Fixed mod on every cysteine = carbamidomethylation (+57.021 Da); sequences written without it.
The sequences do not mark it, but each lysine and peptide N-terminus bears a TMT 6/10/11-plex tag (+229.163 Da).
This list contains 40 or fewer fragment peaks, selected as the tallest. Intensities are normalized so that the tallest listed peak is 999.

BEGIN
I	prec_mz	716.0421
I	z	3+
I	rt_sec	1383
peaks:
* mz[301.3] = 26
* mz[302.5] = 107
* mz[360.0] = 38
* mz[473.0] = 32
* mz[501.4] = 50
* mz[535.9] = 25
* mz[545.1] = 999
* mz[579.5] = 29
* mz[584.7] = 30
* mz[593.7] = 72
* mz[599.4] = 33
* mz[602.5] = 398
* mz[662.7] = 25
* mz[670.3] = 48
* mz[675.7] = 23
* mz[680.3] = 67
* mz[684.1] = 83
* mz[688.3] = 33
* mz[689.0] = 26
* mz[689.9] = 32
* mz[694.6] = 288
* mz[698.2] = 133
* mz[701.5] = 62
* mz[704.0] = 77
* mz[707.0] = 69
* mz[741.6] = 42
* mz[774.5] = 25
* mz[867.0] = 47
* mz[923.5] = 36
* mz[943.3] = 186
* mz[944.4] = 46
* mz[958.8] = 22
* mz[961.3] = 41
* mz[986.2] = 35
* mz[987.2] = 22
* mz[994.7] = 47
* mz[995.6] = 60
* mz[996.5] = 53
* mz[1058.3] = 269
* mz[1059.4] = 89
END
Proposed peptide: ALGQAASDN[+0.9840]SGPEDAKR
Confidence in the match: high, 98%
Mods: deamidation on N9; Elemental formula: C83[13C]8H150N24[15N]2O33; Monoisotopic mass: 2145.1068 Da; Matched intensity: 67%; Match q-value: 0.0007; Order taken from the database: G3-Q4, A6-D8, S10-D14, A15-R17
Annotation: 545.1 y8++, 602.5 y9++, 694.6 y11-H2O++ or y11-NH3++, 1058.3 b9, 943.3 b8, 302.5 y3++, 1059.4 b9 isotope, 670.3 b5, 867.0 y15++, 923.5 y16++, 599.4 b4, 301.3 b1, 774.5 y13++

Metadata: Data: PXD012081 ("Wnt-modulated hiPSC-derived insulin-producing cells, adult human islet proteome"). Sampled organism(s): Homo sapiens. Experimental condition: run type: fraction series; material: hiPSC-derived pancreatic endocrine cells and adult pancreatic islets (mixed in TMT pool); extract: basic pH reversed-phase peptide fraction. Digest: trypsin. MS2 spectra: CID, acquired on Orbitrap Fusion. Expect fragment mass errors of up to 0.5 m/z.